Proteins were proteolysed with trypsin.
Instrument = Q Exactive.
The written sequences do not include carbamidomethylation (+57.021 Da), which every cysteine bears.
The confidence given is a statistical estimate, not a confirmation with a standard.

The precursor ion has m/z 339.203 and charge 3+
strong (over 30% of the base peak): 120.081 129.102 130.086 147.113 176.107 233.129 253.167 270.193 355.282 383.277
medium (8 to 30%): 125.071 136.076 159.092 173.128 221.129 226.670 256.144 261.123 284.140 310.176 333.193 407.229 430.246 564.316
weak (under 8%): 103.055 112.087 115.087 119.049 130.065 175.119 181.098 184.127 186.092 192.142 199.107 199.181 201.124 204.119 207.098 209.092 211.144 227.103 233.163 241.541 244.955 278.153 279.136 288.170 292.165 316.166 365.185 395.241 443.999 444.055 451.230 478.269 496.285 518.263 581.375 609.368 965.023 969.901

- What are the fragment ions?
  m/z 147.113: y1 +K
m/z 310.176: y2 +Y
m/z 407.229: y3 +P
m/z 204.119: y3²⁺
m/z 270.193: b2 +LR
m/z 383.277: b3 +L
m/z 192.142: b3²⁺
m/z 609.368: b5 +PE
m/z 129.102: y1-H2O
m/z 130.086: y1-NH3
m/z 292.165: y2-H2O
m/z 518.263: y4-H2O
m/z 253.167: b2-NH3
m/z 355.282: a3
m/z 581.375: a5
m/z 199.107: int(PE-CO)
m/z 209.092: int(PE-H2O)
m/z 211.144: int(LP)
m/z 227.103: int(PE)
m/z 233.129: int(PY-CO)
m/z 261.123: int(PY)
m/z 496.285: int(RLPE)
m/z 112.087: immonium R-NH3
m/z 136.076: immonium Y

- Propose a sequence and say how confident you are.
  * LRLPEPYK, firm, 99%

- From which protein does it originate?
  Large ribosomal subunit protein uL6 (rplF, A0A0B7H039, Treponema phagedenis), residues 151 to 158 (not unique: other genes encoding it, 1).

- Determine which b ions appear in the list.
  b2, b3 and b5.

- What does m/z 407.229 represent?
  m/z 407.229, ion y3, the last 3 residues (PYK), charge 1+.

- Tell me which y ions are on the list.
  y1, y2 and y3.